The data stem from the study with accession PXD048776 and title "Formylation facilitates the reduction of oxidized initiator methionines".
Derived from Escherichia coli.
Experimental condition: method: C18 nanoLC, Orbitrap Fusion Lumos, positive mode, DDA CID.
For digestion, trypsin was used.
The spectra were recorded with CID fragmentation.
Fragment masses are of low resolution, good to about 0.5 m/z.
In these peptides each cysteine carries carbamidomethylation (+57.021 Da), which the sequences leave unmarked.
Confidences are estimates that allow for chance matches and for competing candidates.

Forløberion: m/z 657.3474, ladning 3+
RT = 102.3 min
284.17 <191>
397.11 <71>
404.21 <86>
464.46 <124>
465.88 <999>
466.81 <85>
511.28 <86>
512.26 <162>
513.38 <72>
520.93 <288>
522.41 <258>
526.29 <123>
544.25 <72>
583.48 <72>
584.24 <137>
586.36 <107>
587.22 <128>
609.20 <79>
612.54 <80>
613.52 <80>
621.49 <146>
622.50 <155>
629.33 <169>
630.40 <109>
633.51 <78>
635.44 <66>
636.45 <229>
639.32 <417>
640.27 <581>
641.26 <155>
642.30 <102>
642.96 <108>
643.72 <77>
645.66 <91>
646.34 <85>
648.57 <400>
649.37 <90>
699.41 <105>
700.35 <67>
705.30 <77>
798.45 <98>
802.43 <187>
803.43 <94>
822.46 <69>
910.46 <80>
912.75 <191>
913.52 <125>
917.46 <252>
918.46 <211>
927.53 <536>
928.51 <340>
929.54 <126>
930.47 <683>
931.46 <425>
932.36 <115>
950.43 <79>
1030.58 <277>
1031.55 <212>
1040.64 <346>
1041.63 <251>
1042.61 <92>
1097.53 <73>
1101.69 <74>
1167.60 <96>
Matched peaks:
705.30: y6
930.47: y8 +PQ
465.88: y8^2
522.41: y9^2 +L
587.22: y10^2 +E
636.45: y11^2 +V
586.36: b5
699.41: b6 +I
798.45: b7 +V
927.53: b8 +E
464.46: b8^2
1040.64: b9 +L
520.93: b9^2
633.51: b11^2 +PQ
912.75: b16^2
928.51: b8 isotope
931.46: y8 isotope
1041.63: b9 isotope
Candidate: VPELFIVELPQDEAGWK [probable, 90%]
Modifications: none; Monoisotopic mass: 1969.0197 Da; Explained intensity: 45%; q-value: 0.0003; From protein: Uncharacterized protein YidR (yidR, P31455); Taxon: Escherichia coli; Order taken from the database: V1-F5, P10-Q11, D12-W16